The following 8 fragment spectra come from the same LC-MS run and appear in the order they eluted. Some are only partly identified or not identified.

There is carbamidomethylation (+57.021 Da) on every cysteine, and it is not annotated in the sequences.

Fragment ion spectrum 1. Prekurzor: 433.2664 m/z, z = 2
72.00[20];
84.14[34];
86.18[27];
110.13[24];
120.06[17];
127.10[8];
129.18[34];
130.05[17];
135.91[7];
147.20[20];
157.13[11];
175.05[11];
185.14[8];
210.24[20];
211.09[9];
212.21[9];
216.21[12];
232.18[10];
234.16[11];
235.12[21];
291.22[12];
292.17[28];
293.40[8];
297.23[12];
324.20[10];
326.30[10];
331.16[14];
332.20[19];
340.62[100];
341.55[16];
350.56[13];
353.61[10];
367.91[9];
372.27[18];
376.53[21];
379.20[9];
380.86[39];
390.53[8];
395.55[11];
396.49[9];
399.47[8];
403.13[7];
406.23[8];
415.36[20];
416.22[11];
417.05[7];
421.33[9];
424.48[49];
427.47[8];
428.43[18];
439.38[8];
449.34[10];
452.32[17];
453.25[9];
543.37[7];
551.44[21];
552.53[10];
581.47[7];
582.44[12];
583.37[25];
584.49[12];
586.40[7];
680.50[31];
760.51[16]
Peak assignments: 147.20 [y1 +K] | 372.27 [y3 +PK] | 583.37 [y6 +GGP] | 129.18 [y1-H2O] | 379.20 [b5-H2O] | 127.10 [a2] | 424.48 [parent-H2O^2+] | 584.49 [y6 M+1]
Sequence: GPKGGPPKK (0.60)

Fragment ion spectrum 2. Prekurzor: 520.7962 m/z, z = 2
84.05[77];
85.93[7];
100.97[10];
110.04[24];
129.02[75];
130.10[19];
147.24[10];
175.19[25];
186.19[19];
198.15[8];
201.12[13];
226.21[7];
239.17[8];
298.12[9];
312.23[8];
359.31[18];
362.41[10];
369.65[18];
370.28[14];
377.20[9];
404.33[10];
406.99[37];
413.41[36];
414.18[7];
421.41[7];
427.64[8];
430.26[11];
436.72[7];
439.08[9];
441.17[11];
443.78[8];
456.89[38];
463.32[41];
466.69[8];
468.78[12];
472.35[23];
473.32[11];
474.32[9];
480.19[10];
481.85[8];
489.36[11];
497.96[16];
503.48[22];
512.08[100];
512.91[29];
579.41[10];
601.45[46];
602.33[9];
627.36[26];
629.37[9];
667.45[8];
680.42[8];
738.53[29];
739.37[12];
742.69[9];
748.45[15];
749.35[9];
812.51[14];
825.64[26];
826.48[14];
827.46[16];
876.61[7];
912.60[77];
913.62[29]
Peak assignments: 175.19 [y1 +R] | 359.31 [y3 +LA] | 472.35 [y4 +L] | 601.45 [y5 +E] | 738.53 [y6 +H] | 825.64 [y7 +S] | 413.41 [y7^2+] | 912.60 [y8 +S] | 456.89 [y8^2+] | 198.15 [b2-H2O] | 512.08 [parent-H2O^2+] | 110.04 [imm(H)] | 602.33 [y5 M+1] | 739.37 [y6 M+1] | 826.48 [y7 M+1] | 913.62 [y8 M+1]
Sequence: KSSHELLAR (0.99)

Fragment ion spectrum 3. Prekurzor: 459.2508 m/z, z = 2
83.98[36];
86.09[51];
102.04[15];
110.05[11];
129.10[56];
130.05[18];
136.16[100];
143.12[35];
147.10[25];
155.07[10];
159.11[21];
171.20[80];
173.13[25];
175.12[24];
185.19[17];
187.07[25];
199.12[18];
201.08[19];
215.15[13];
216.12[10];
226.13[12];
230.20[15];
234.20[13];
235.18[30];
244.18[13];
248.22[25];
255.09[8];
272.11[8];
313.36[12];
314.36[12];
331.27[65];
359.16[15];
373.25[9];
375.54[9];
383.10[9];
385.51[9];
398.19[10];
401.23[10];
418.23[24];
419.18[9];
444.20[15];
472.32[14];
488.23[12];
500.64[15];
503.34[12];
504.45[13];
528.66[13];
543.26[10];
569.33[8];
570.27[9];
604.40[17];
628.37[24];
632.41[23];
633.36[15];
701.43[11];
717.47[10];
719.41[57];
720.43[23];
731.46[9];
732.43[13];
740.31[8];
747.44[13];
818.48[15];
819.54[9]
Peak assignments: 147.10 [y1 +K] | 248.22 [y2 +T] | 418.23 [y4 +GL] | 604.40 [y6 +AD] | 719.41 [y7 +D] | 818.48 [y8 +V] | 199.12 [b2 +VV] | 129.10 [y1-H2O] | 230.20 [y2-H2O] | 171.20 [a2] | 86.09 [imm(L/I)] | 419.18 [y4 M+1] | 720.43 [y7 M+1] | 819.54 [y8 M+1]
Sequence: VVDADGLTK (0.98)

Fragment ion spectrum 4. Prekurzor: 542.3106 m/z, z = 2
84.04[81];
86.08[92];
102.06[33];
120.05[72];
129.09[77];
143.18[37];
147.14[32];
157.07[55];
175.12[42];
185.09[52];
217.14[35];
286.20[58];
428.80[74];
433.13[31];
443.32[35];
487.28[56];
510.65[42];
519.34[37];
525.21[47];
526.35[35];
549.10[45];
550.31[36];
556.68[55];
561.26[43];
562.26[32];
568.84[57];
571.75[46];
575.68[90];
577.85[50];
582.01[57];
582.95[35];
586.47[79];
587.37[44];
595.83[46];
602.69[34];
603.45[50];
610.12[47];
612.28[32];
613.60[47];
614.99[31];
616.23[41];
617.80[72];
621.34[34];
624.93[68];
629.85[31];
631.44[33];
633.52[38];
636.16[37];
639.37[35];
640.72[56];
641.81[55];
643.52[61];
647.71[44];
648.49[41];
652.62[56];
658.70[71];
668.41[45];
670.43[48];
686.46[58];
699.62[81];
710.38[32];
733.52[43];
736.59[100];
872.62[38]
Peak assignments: 175.12 [y1 +R] | 487.28 [y5] | 586.47 [y6 +V] | 699.62 [y7 +I] | 157.07 [b2 +GV] | 286.20 [b3 +E] | 129.09 [a2] | 86.08 [imm(L/I)]
Sequence: GVEVIVGTPGR (0.70)

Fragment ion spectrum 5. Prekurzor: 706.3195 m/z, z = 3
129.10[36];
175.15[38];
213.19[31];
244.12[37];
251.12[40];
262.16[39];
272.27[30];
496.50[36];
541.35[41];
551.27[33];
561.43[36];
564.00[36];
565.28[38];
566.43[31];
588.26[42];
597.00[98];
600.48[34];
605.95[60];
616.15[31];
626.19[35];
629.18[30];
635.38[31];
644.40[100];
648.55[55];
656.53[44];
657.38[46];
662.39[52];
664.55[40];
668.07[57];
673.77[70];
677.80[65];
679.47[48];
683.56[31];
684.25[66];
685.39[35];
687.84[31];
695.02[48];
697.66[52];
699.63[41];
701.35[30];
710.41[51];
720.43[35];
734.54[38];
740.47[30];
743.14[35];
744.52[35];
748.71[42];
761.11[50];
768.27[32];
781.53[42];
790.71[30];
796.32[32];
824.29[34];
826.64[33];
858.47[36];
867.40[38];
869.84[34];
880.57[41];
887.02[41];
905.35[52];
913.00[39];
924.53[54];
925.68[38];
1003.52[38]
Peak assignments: 175.15 [y1 +R] | 262.16 [y2 +S] | 561.43 [y4 +WI] | 662.39 [y5 +T] | 597.00 [y10^2+] | 251.12 [b2 +HL] | 710.41 [b7] | 924.53 [b9 +VD] | 626.19 [b12^2+ +PDN] | 699.63 [b13^2+ +M[Oxidation]] | 925.68 [b9 M+1]
Sequence: HLAEDSGVDPDNM[Oxidation]GTWISR via the M+1 peak (0.90)

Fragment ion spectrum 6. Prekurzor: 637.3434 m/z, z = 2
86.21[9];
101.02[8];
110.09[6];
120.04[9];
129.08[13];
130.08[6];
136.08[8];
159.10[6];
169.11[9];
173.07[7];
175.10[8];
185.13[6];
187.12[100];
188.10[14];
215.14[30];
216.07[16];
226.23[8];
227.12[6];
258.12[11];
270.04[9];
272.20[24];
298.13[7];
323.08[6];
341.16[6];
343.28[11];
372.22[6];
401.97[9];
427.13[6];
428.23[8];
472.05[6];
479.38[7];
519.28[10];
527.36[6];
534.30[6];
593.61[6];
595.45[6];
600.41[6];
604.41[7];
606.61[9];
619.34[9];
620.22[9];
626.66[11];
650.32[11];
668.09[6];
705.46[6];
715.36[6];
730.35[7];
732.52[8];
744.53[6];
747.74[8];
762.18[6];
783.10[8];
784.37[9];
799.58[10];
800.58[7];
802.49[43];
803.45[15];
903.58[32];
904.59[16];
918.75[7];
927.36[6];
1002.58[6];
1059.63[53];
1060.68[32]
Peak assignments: 519.28 [y5] | 705.46 [y6 +W] | 802.49 [y7 +P] | 401.97 [y7^2+] | 903.58 [y8 +T] | 1002.58 [y9 +V] | 1059.63 [y10 +G] | 215.14 [b2 +TI] | 272.20 [b3 +G] | 129.08 [y1-H2O] | 258.12 [y2-H2O] | 187.12 [a2] | 343.28 [a4] | 86.21 [imm(L/I)] | 159.10 [imm(W)] | 803.45 [y7 M+1] | 904.59 [y8 M+1] | 1060.68 [y10 M+1]
Sequence: TIGVTPWGSVEK (0.98)

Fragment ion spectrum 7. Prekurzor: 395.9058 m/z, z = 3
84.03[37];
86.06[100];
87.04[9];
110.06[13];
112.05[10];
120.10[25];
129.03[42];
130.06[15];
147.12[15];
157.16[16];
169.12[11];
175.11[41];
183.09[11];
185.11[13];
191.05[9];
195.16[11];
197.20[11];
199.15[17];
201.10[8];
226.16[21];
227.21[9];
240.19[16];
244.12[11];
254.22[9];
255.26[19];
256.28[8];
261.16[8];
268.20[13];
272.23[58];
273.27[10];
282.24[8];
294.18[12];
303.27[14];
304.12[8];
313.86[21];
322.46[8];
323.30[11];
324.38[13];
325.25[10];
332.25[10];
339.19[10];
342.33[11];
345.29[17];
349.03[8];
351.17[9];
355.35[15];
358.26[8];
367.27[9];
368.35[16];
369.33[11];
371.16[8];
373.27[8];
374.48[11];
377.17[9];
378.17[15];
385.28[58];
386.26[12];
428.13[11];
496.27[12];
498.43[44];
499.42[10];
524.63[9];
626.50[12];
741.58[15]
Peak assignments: 175.11 [y1 +R] | 272.23 [y2 +P] | 385.28 [y3 +L] | 498.43 [y4 +L] | 626.50 [y5 +K] | 313.86 [y5^2+] | 741.58 [y6 +D] | 428.13 [y7^2+ +L] | 332.25 [b3 +M[Oxidation]AL] | 157.16 [y1-H2O] | 254.22 [y2-H2O] | 367.27 [y3-H2O] | 201.10 [b2-H2O] | 120.10 [a1] | 86.06 [imm(L/I)] | 386.26 [y3 M+1] | 499.42 [y4 M+1]
Sequence: M[Oxidation]ALLDKLLPR (0.98)

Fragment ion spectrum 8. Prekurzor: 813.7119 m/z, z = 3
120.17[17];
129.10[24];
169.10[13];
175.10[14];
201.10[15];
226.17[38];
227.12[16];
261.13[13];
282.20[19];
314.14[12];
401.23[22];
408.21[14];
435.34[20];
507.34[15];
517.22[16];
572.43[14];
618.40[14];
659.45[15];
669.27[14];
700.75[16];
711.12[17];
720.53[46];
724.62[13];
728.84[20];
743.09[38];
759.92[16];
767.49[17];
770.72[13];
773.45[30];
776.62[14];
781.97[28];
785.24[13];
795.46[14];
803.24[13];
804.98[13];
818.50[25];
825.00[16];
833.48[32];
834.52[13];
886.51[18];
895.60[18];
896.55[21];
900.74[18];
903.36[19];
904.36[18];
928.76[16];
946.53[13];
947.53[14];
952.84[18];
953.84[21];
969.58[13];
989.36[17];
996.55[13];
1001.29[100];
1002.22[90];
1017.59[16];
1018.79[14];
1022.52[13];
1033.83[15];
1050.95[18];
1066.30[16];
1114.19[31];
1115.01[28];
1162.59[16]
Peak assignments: 261.13 [y2 +NK] | 408.21 [y3 +M[Oxidation]] | 507.34 [y4 +V] | 720.53 [y6 +NV] | 833.48 [y7 +L] | 946.53 [y8 +L] | 1017.59 [y9 +A] | 201.10 [b2 +IS] | 401.23 [b4 +VT] | 129.10 [y1-H2O] | 282.20 [b3-H2O] | 659.45 [b12-H2O^2+] | 834.52 [y7 M+1]
Sequence: ISVTPDECDTCGSALLNVVM[Oxidation]NK (0.90)

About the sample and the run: The origin of the sample is Toxoplasma gondii. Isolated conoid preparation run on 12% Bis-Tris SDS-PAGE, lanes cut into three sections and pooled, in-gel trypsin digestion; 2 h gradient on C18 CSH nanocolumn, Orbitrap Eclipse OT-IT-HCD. Cleavage enzyme: trypsin. The measurements were made on Orbitrap Eclipse. Fragments were measured at unit resolution, so match them within 0.5 m/z.